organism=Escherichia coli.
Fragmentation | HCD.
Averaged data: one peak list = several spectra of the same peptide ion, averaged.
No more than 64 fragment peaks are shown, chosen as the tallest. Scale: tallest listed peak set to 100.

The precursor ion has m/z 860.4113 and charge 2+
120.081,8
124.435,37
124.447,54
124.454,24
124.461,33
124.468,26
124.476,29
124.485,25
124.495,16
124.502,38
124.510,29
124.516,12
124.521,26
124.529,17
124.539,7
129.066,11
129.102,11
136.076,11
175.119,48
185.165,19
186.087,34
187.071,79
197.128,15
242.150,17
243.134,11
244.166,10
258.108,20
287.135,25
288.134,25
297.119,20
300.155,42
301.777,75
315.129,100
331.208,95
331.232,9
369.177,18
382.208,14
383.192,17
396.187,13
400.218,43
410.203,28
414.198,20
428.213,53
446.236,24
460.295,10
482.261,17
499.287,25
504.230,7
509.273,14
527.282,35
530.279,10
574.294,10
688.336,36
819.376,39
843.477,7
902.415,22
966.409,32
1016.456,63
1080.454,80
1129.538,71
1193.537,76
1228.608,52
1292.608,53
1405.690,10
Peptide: GAGEIVLNM(ox)MNQDGVR
Confidence: likely, 80%
Competing matches: GAGEIVLNMM(ox)NQDGVR (unlikely, 20%)
Too few site-determining ions to place the modification firmly.
Source protein: Imidazole glycerol phosphate synthase subunit HisF (hisF, P60664)
Protein's organism: Escherichia coli
Fragment annotation for the first candidate:
315.129,b4
331.208,y3
1080.454,y9
187.071,int. GE
1193.537,y10
1129.538,y10-CH4SO
1016.456,y9-CH4SO
1292.608,y11
428.213,b5
1228.608,y11-CH4SO
175.119,y1
400.218,a5
300.155,int. GEI
819.376,y7
688.336,y6
527.282,b6
186.087,b3
966.409,y8
410.203,b5-H2O
499.287,a6
287.135,a4
446.236,y4
902.415,y8-CH4SO
258.108,int. AGE
297.119,b4-H2O
509.273,b6-H2O
243.134,int. EI
129.066,b2
574.294,y5
1405.690,y12